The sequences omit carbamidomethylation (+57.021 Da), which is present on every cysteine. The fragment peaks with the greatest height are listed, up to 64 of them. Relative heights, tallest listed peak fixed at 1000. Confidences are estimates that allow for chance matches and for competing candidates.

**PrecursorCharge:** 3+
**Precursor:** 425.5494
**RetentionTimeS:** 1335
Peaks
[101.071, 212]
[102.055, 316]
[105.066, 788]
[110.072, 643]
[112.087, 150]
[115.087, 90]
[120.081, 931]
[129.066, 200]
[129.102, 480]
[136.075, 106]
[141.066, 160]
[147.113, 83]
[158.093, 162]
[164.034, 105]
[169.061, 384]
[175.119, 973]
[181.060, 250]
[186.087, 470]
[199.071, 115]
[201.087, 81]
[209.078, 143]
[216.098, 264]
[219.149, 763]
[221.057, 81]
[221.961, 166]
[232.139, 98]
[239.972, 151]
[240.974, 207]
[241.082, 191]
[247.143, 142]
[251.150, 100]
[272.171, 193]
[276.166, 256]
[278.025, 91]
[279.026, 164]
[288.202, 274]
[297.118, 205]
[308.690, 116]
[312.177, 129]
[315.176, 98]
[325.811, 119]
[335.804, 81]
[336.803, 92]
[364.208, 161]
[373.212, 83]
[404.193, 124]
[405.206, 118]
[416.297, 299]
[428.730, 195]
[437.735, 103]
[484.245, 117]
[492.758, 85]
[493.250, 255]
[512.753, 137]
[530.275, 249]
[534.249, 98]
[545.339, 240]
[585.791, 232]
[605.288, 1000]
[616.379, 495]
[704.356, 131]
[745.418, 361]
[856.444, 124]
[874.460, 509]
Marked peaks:
y1: 175.119
y7: 874.460
y5: 616.379
y6: 745.418
immonium E: 102.055
y3: 416.297
y2: 288.202
b2: 216.098
y8-NH3^2: 493.250
y9^2: 530.275
y4: 545.339
y10-NH3^2: 585.791
immonium Q: 101.071
y7-H2O^2: 428.730
y1-NH3: 158.093
y6-H2O^2: 364.208
immonium R-NH3: 112.087
y7-H2O: 856.444
y5^2: 308.690
b2-NH3: 199.071
y7^2: 437.735
y8-H2O^2: 492.758
y6^2: 373.212
Proposed sequence: SQGQEEAEKLR (almost certain, 99%)
Chemical formula: C51H87N17O21; Error: +0.1 ppm; Bond coverage: 8 of 10; Measured neutral mass: 1273.626 Da

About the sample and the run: The digest was prepared with trypsin. Note that the data were acquired on Q Exactive HF with HCD fragmentation.